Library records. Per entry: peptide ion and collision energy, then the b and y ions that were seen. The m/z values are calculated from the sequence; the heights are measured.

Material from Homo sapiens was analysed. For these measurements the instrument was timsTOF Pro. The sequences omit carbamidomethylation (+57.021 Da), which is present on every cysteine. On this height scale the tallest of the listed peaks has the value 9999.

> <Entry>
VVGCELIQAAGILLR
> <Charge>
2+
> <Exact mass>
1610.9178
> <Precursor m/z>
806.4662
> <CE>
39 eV
Ion m/z,abundance,Annotation
256.166,4145,b3+
288.203,9999,y2+
401.287,9530,y3+
514.371,1969,y4+
545.239,4299,b5+
571.393,8754,y5+
642.430,4560,y6+
658.323,4094,b6+
713.467,7148,y7+
771.407,3679,b7+
841.525,8910,y8+
899.466,3366,b8+
954.609,6943,y9+
970.503,4455,b9+
1041.540,984,b10+
1067.693,5024,y10+
1196.736,2798,y11+
1356.767,2695,y12+
1413.788,2124,y13+
$$$$

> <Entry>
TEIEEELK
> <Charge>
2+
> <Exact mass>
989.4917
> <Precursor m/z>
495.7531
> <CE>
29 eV
Ion m/z,abundance,Annotation
260.197,6742,y2+
473.224,6044,b4+
602.267,5659,b5+
647.325,6201,y5+
760.409,9999,y6+
889.451,5815,y7+
$$$$

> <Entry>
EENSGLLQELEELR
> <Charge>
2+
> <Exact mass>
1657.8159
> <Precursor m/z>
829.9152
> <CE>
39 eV
Ion m/z,abundance,Annotation
259.092,6991,b2+
288.203,8212,y2+
373.135,7153,b3+
417.246,9999,y3+
460.167,8212,b4+
517.189,6503,b5+
546.288,5932,y4+
630.273,3984,b6+
659.372,4065,y5+
743.357,3901,b7+
788.415,5527,y6+
871.416,5771,b8+
916.473,7074,y7+
1000.458,5693,b9+
1029.557,6747,y8+
1142.642,7397,y9+
1199.663,3984,y10+
1286.695,7885,y11+
1400.738,1708,y12+
$$$$

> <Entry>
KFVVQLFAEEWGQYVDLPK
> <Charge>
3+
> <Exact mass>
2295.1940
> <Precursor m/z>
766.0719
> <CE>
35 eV
Ion m/z,abundance,Annotation
244.166,5209,y2+
357.250,7675,y3+
375.239,5634,b3+
472.277,4155,y4+
474.307,3942,b4+
553.287,5844,y9++
571.345,6479,y5+
596.324,6620,b10++
602.366,4226,b5+
689.364,8378,b11++
715.450,4929,b6+
717.874,4084,b12++
734.408,7040,y6+
781.904,8310,b13++
862.467,4648,y7+
862.519,5000,b7+
863.435,704,b14++
919.488,5283,y8+
933.556,5424,b8+
970.483,6337,b16++
1062.598,3310,b9+
1105.568,5424,y9+
1191.641,4436,b10+
1234.610,9999,y10+
1377.720,2888,b11+
$$$$

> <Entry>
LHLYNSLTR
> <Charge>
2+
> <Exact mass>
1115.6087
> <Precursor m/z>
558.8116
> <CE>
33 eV
Ion m/z,abundance,Annotation
251.150,2649,b2+
364.234,4006,b3+
476.283,4436,y4+
590.326,6191,y5+
641.341,1059,b5+
728.373,4504,b6+
753.389,5693,y6+
866.473,9999,y7+
$$$$